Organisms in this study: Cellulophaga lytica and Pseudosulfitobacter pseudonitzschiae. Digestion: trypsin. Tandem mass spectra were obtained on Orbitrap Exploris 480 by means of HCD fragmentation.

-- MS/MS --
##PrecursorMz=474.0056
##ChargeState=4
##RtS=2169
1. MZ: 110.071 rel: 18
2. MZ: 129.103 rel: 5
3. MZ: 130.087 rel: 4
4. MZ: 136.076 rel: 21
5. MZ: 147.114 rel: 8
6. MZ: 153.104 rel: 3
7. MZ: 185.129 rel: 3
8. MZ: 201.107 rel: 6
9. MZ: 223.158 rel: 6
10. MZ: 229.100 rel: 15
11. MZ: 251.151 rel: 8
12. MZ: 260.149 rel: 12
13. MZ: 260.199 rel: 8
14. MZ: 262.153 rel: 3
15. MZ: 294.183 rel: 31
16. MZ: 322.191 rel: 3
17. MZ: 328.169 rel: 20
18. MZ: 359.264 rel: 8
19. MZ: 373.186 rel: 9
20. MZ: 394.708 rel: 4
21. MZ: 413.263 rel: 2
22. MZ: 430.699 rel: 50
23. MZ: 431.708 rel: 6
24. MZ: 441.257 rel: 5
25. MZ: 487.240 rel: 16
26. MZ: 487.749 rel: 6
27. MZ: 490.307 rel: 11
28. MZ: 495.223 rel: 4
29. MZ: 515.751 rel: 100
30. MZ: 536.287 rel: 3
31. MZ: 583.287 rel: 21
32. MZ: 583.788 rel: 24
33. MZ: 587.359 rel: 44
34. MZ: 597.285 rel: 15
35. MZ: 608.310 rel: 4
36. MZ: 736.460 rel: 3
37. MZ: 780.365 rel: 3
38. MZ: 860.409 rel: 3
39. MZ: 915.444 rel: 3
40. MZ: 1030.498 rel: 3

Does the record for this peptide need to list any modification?
No, none.

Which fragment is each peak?
515.75 = b9^2+; 430.70 = b7^2+; 587.36 = y5; 294.18 = y5^2+; 136.08 = imm. Y; 328.17 = int PMV; 110.07 = imm. H; 487.24 = b8^2+; 229.10 = int PM; 597.29 = b10^2+; 490.31 = y4; 373.19 = b6^2+; 251.15 = b2; 359.26 = y3; 260.20 = y2; 147.11 = y1; 223.16 = a2; 201.11 = int PM-CO; 441.26 = int LPMV; 129.10 = y1-H2O; 495.22 = b4; 130.09 = y1-NH3; 608.31 = b5; 1030.50 = b9

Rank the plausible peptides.
HIEDLHDLGYLPMVIK - 0.99

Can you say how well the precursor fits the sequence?
A theoretical m/z of 474.0039 puts the error at +3.5 ppm.